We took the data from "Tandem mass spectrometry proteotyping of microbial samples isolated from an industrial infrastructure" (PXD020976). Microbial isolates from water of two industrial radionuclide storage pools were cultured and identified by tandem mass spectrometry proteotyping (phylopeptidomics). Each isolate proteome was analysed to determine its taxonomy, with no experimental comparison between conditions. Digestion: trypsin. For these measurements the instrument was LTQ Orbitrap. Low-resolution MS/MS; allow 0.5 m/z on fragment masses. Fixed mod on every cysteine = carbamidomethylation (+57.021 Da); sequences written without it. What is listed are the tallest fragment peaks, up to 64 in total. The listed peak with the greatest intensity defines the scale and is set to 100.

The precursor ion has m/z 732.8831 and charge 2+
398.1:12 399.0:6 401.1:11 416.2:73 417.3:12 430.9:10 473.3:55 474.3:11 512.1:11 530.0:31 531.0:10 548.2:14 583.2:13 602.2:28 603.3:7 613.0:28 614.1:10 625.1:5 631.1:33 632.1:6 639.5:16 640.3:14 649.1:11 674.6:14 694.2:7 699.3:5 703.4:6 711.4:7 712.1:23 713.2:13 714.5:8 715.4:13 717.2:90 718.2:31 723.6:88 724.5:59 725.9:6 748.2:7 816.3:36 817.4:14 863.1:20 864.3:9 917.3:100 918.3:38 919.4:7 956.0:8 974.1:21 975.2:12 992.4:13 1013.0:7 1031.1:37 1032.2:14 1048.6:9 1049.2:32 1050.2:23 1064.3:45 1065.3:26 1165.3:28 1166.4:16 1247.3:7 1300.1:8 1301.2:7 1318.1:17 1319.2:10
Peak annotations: 416.2 y4; 473.3 y5 +G; 602.2 y6 +E; 717.2 y7 +D; 816.3 y8 +V; 917.3 y9 +T; 1064.3 y10 +F; 1165.3 y11 +T; 583.2 y11++; 401.1 b4; 548.2 b5 +F; 649.1 b6 +T; 748.2 b7 +V; 992.4 b9 +DE; 1049.2 b10 +G; 1247.3 b12 +PT; 398.1 y4-H2O; 699.3 y7-H2O; 723.6 p-H2O++; 417.3 y4 isotope; 474.3 y5 isotope; 603.3 y6 isotope; 718.2 y7 isotope; 817.4 y8 isotope; 918.3 y9 isotope; 1050.2 b10 isotope; 1065.3 y10 isotope; 1166.4 y11 isotope
Match: VSITFTVDEGPTAK
Posterior probability: 99%
Modified residues: none
Elemental formula: C65H105N15O23
Theoretical neutral mass: 1463.7508 Da
Backbone bonds with an ion: 9 of 13
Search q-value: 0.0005
Protein: Outer membrane protein assembly factor BamA (bamA, A0A2N4TMG2)
Protein positions: 169-182
Observed mass: 1463.752 Da